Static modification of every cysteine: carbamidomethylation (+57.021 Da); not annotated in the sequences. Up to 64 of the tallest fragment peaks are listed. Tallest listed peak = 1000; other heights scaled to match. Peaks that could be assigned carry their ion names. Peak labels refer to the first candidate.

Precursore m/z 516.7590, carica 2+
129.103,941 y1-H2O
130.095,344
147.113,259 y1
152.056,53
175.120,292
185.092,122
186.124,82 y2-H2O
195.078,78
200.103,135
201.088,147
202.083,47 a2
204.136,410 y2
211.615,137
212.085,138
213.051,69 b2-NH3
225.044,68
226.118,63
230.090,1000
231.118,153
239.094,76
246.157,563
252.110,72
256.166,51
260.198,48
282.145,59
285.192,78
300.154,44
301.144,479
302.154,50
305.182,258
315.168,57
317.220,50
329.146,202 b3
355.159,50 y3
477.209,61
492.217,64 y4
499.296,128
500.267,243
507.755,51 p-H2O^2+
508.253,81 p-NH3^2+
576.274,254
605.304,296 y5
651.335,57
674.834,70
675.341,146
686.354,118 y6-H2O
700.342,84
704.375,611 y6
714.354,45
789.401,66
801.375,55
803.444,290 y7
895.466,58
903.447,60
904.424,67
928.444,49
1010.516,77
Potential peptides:
- DNVVIHEGK + a sodium ion in place of a proton (+21.982 Da) (site open), 90%
Taxon: Brucella abortus

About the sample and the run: The sample comes from Brucella abortus. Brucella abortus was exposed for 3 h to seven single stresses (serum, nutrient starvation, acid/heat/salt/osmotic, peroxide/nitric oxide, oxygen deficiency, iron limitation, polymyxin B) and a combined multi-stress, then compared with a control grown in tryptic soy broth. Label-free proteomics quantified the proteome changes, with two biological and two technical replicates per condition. Conditions of this sample: strain: 104-M; material: cells. Proteins were cut into peptides with trypsin. Which instrument? Q Exactive.